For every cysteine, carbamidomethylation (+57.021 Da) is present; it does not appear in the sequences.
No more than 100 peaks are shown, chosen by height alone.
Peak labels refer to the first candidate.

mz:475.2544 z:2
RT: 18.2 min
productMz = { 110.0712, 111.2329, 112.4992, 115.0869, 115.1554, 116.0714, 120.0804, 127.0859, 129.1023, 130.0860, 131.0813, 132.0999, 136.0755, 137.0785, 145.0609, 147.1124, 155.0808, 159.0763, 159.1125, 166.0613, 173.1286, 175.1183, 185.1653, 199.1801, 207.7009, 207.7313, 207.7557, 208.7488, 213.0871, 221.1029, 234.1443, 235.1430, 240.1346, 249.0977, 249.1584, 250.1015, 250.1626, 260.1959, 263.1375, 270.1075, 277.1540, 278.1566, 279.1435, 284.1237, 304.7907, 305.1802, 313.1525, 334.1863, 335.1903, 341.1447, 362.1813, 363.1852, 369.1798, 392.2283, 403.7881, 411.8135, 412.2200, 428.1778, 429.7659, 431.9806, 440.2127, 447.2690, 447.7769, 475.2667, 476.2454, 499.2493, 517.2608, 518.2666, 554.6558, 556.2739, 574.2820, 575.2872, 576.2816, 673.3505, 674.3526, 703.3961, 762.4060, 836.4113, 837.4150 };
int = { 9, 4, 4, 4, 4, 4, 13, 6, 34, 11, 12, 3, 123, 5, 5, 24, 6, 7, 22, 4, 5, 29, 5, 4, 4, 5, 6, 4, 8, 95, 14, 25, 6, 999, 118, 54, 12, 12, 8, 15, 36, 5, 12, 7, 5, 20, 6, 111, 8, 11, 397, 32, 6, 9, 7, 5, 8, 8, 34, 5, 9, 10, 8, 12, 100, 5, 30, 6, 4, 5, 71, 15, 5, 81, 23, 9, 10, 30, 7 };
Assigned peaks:
147.1124  y1
234.1443  y2
305.1802  y3
517.2608  y5
574.2820  y6
673.3505  y7
836.4113  y8
277.1540  b2
129.1023  y1-H2O
130.0860  y1-NH3
499.2493  y5-H2O
556.2739  y6-H2O
249.1584  a2
270.1075  int(GPD)
284.1237  int(PDA)
341.1447  int(GPDA)
136.0755  Y immonium
137.0785  Y immonium 13C
250.1626  a2 13C
278.1566  b2 13C
518.2666  y5 13C
575.2872  y6 13C
674.3526  y7 13C
837.4150  y8 13C
Best hit: IYVGPDASK
ID confidence: very strong
Error: +2.7 ppm; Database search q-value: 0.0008; Neutral mass: 948.494 Da; Stretches of unproven order: P5-D6

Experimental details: Protein digestion was performed with trypsin. Peptides were fragmented with HCD and the spectra were recorded on Q Exactive.